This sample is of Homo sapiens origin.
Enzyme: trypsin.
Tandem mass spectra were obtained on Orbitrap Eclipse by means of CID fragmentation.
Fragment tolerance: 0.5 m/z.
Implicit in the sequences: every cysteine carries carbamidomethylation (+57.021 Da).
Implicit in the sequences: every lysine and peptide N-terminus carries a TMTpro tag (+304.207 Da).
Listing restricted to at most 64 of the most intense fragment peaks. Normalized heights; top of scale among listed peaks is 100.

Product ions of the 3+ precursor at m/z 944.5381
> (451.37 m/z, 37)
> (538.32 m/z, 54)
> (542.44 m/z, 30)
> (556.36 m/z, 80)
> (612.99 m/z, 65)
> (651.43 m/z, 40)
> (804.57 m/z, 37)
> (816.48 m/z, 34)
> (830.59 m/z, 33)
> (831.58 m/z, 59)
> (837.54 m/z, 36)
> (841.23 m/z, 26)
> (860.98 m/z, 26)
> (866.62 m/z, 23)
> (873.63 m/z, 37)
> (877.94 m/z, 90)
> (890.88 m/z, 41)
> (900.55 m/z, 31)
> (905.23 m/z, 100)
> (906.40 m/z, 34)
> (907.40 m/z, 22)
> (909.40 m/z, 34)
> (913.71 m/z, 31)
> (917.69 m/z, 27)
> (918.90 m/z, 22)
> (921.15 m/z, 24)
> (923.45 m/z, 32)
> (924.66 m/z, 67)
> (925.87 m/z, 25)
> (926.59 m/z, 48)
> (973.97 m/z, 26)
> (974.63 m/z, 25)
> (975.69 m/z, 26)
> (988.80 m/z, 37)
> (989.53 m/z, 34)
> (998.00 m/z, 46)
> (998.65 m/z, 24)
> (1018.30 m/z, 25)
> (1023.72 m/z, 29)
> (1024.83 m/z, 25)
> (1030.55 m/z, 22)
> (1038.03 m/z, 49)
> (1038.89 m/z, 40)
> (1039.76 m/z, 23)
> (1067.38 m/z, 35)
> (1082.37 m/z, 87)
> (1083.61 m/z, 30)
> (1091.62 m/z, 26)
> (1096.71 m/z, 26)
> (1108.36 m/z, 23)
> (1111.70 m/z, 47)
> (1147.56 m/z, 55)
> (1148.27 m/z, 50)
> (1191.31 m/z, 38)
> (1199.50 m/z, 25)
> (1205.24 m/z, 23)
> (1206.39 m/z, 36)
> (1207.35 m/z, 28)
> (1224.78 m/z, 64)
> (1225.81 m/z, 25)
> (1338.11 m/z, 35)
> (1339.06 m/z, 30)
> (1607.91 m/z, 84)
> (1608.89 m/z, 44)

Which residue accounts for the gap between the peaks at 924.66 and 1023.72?
The difference is 99.06, which corresponds to valine (V), residue mass 99.07.

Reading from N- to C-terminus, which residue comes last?
Residue: lysine (K).

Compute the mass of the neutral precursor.
With 1.00728 as the proton mass, (m/z − 1.00728) × 3 = 2830.592 Da.

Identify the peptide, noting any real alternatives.
WLLVTGHIPTEEQVSWLSK, 0.99

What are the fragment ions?
905.23 (b(13)(2+)), 1607.91 (y(11)), 556.36 (b(7)(2+)), 924.66 (y(5)), 612.99 (b(8)(2+)), 1224.78 (b(8)), 1147.56 (b(17)(2+)), 538.32 (y(2)), 1111.70 (b(7)), 998.00 (b(15)(2+)), 1608.89 (y(11) 13C), 651.43 (y(3)), 1191.31 (b(18)(2+)), 804.57 (y(11)(2+)), 451.37 (y(1)), 837.54 (y(4)), 816.48 (b(4)), 1023.72 (y(6)), 917.69 (b(5)), 841.23 (b(12)(2+)), 860.98 (y(12)(2+)), 974.63 (b(6)), 1225.81 (b(8) 13C)

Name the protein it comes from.
Citrate synthase, mitochondrial (CS, O75390), residues 121 to 139.

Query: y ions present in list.
y1, y2, y3, y4, y5, y6, y11 and y12.